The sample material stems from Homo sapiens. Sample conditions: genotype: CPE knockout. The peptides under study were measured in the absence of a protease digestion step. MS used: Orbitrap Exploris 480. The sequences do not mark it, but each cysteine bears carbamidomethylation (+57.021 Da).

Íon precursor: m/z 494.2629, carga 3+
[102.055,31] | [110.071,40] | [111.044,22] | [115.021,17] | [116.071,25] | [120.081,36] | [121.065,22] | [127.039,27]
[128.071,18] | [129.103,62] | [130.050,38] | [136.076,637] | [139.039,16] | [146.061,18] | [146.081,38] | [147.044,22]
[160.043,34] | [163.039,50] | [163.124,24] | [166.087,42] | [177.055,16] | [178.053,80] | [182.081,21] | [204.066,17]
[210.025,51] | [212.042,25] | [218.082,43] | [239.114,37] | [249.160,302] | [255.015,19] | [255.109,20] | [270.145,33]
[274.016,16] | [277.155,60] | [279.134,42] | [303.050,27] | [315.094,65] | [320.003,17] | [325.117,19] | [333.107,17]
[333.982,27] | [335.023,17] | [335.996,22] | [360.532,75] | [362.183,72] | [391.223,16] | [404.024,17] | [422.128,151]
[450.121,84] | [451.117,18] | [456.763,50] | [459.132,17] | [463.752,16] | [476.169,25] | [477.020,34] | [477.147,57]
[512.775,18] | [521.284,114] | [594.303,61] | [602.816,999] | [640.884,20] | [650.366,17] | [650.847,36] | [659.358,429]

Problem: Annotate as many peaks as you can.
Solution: 182.081 -> y1 +Y, 279.134 -> y2 +P, 456.763 -> y7^2+, 521.284 -> y8^2+ +E, 602.816 -> y9^2+ +Y, 659.358 -> y10^2+ +L, 277.155 -> b2 +YL, 512.775 -> y8-NH3^2+, 594.303 -> y9-NH3^2+, 650.847 -> y10-NH3^2+, 249.160 -> a2, 391.223 -> int. RHP, 102.055 -> imm E, 110.071 -> imm H, 136.076 -> imm Y

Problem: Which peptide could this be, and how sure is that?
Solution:
  YLYEIARRHPY [very strong]

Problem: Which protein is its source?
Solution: Albumin (ALB, P02768), residues 162 to 172 (shared; other genes: 1).

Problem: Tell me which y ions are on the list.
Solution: y1, y2, y7, y8, y9 and y10.